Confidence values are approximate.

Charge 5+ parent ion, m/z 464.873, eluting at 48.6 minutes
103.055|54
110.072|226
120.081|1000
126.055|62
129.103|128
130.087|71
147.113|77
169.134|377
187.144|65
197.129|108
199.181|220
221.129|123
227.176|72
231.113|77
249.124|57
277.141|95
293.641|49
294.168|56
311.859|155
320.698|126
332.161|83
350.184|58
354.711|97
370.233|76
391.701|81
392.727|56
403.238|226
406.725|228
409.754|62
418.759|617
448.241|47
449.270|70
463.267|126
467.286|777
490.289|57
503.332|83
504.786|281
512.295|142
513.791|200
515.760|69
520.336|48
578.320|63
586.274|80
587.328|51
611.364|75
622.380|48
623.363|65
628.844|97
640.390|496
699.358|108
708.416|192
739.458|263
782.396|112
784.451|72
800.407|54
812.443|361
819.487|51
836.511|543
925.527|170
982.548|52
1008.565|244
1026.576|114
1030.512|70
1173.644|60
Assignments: 147.113 y1, 503.332 y4, 640.390 y5, 320.698 y5²⁺, 739.458 y6, 370.233 y6²⁺, 836.511 y7, 418.759 y7²⁺, 467.286 y8²⁺, 311.859 y8³⁺, 227.176 b2, 520.336 b4, 812.443 b6, 406.725 b6²⁺, 925.527 b7, 463.267 b7²⁺, 1026.576 b8, 513.791 b8²⁺, 1173.644 b9, 587.328 b9²⁺, 129.103 y1-H2O, 130.087 y1-NH3, 622.380 y5-H2O, 623.363 y5-NH3, 409.754 y7-H2O²⁺, 1008.565 b8-H2O, 504.786 b8-H2O²⁺, 578.320 b9-H2O²⁺, 628.844 b10-H2O²⁺, 199.181 a2, 784.451 a6, 169.134 int(PV-CO), 197.129 int(PV), 221.129 int(TF-CO), 231.113 int(TF-H2O), 249.124 int(TF), 294.168 int(HR), 490.289 int(PVHR), 586.274 int(HRYE), 110.072 immonium H, 120.081 immonium F
Leading candidate: ILHRYEITFTLPPVHRLSK
Confidence in the match: 0.99
Not ruled out: -
PTMs: none
Calculated mass: 2319.3216 Da
Explained intensity: 81%
Protein match: Adipose-secreted signaling protein (ADISSP, Q9GZN8)
Residues: 60-78
Protein's organism: Homo sapiens

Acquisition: Material from Homo sapiens was analysed. The study develops a proteomic method to map SUMO2 modification sites on a proteome-wide scale. Human cells expressing 6His-tagged SUMO2 with a T90K mutation were used; SUMO2-conjugated proteins were purified and digested, and diGly-lysine remnant peptides were immunoprecipitated and analysed by LC-MS/MS, with heat shock among the conditions. Recorded for this sample: material: cells; method: Q Exactive LC-MS/MS. Method used for fragmentation: HCD.